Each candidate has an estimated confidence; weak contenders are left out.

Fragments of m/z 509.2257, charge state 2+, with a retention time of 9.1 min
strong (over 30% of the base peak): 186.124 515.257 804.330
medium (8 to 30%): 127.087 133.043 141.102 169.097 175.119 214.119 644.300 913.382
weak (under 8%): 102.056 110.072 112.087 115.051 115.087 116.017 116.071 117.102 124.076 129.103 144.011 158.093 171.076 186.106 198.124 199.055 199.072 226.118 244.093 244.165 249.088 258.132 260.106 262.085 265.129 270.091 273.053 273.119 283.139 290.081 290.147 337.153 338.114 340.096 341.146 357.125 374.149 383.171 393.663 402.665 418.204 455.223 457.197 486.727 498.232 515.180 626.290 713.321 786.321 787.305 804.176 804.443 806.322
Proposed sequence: NVC[Carbamidomethyl]EPQDR
Posterior probability: 99%
Formula: C39H64N14O16S; Explained intensity: 75%; Bonds covered: 6 of 7; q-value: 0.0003; Protein match: C3/C5 convertase (si:ch1073-280e3.1, A0A1S3NRD5); Protein's organism: Salmo salar; Neutral mass: 1016.437 Da; Residues whose order the peaks leave open: N1-V2
Annotated peaks:
- 102.056: imm. E
- 112.087: imm. R-NH3
- 133.043: imm. C(cam)
- 158.093: y1-NH3
- 175.119: y1
- 186.124: a2
- 198.124: PQ-CO internal
- 214.119: b2
- 226.118: PQ internal
- 244.093: QD internal
- 258.132: y4++
- 260.106: VC[Carbamidomethyl] internal
- 262.085: C[Carbamidomethyl]E-CO internal
- 273.119: y2-NH3
- 290.081: C[Carbamidomethyl]E internal
- 290.147: y2
- 341.146: PQD internal
- 357.125: b3-NH3
- 374.149: b3
- 393.663: y6-H2O++
- 402.665: y6++
- 418.204: y3
- 498.232: y4-NH3
- 515.257: y4
- 626.290: y5-H2O
- 644.300: y5
- 786.321: y6-H2O
- 787.305: y6-NH3
- 804.330: y6

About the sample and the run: Species sampled: Salmo salar. Recorded for this sample: material: blood serum. Peptides were generated by digestion with trypsin. Tandem mass spectra were obtained on Q Exactive by means of HCD fragmentation.